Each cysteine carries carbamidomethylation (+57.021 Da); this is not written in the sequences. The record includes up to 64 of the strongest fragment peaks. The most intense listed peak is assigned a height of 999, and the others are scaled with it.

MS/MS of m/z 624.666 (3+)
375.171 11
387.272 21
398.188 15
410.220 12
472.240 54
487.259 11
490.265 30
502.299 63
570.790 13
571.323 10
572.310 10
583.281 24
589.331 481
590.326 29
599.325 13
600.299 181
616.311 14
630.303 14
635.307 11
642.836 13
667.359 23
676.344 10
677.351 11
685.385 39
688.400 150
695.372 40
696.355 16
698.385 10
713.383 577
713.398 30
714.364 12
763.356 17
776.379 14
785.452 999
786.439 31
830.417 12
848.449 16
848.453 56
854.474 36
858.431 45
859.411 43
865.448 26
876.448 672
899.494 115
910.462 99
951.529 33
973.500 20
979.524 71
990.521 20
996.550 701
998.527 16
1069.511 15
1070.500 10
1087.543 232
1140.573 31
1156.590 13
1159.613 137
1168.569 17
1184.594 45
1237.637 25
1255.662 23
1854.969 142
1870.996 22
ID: KDEVQLYPNPVSDVLR (confidence 99%)
Modifications: none; Cleavages seen: 10 of 15; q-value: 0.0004; Neutral mass: 1870.976 Da; Termini: one end was not made by the enzyme; Residues the ladder does not order: K1-V4, V14-R16
Fragment matches: 387.272 [y3] | 472.240 [b4] | 487.259 [b8 2+] | 490.265 [y9-NH3 2+] | 502.299 [y4] | 571.323 [y5-H2O] | 572.310 [y5-NH3] | 589.331 [y5] | 600.299 [b5] | 685.385 [a6] | 688.400 [y6] | 695.372 [b6-H2O] | 696.355 [b6-NH3] | 713.383 [b6] | 785.452 [y7] | 848.453 [a7] | 858.431 [b7-H2O] | 876.448 [b7] | 899.494 [y8] | 973.500 [b8] | 979.524 [y9-NH3] | 996.550 [y9] | 1087.543 [b9] | 1159.613 [y10] | 1184.594 [b10] | 1255.662 [y11-NH3]

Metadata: Sample organism: Chryseobacterium nematophagum. Recorded for this sample: material: culture supernatant (secreted proteins); genotype: wild type; time: overnight culture; extract: TCA precipitation. Digestion was done with trypsin. Acquisition was done on timsTOF HT.